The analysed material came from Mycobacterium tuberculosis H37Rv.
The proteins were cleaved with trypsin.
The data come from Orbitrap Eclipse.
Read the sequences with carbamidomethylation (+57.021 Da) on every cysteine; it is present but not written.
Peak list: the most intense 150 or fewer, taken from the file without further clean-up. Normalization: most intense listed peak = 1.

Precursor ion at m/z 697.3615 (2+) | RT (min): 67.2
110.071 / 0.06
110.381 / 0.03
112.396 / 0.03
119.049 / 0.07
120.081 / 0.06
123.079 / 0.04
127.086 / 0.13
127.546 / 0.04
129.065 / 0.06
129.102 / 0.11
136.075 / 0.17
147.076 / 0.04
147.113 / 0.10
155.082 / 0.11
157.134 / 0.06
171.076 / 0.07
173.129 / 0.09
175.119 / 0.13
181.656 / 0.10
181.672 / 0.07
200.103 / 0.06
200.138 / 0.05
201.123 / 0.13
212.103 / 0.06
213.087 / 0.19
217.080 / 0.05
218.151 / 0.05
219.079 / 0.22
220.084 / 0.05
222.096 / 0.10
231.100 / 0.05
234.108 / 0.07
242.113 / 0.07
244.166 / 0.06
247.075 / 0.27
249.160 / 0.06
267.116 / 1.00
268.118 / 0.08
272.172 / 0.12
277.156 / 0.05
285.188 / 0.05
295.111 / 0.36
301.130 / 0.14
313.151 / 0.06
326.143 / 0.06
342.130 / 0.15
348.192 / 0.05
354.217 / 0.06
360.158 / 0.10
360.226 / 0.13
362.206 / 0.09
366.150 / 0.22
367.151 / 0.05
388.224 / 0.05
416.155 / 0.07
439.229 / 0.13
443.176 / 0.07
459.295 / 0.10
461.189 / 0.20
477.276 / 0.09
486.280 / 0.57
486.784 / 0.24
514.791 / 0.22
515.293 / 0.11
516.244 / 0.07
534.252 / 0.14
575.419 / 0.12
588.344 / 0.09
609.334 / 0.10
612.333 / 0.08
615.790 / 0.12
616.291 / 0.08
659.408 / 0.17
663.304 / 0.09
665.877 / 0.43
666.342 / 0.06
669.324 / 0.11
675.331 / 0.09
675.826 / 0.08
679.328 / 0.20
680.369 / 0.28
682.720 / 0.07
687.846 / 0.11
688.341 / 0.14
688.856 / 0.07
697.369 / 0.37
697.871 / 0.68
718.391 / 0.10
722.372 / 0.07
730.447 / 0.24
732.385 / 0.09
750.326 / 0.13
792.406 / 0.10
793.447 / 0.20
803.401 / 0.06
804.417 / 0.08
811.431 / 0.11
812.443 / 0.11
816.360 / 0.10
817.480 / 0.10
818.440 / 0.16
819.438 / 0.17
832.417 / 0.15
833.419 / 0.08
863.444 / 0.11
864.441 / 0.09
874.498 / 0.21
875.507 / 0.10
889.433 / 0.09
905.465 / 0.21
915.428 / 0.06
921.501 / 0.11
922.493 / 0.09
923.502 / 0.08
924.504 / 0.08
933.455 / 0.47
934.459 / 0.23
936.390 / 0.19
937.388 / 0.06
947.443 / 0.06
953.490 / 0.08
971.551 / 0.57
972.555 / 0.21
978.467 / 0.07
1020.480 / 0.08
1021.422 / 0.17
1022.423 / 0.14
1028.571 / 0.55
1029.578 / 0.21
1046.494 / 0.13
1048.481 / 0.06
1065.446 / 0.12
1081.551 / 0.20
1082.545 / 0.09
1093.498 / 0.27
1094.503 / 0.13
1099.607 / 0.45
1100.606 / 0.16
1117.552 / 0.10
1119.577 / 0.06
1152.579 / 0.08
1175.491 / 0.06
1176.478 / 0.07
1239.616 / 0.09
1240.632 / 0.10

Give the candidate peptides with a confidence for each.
{"MYAGPGSASLVAAAK": "99%"}

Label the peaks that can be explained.
147.11 y1
218.15 y2
360.23 y4
459.30 y5
659.41 y7
730.45 y8
817.48 y9
874.50 y10
971.55 y11
486.28 y11++
1028.57 y12
514.79 y12++
1099.61 y13
295.11 b2
366.15 b3
129.10 y1-H2O
200.14 y2-H2O
201.12 y2-NH3
477.28 y11-H2O++
267.12 a2
212.10 GPG internal
242.11 PGS internal
313.15 PGSA internal
136.08 imm Y
268.12 a2 13C
367.15 b3 13C
486.78 y11++ 13C
515.29 y12++ 13C
875.51 y10 13C
972.56 y11 13C
1029.58 y12 13C
1100.61 y13 13C
Another precursor seems to contribute: YHDDAIMFEPR, 2+, precursor 697.31. Ions: y1 175.12, y2 272.17, b2 301.13, b3 416.16, y6 792.41, y7 863.44, y8 978.47, y9 1093.50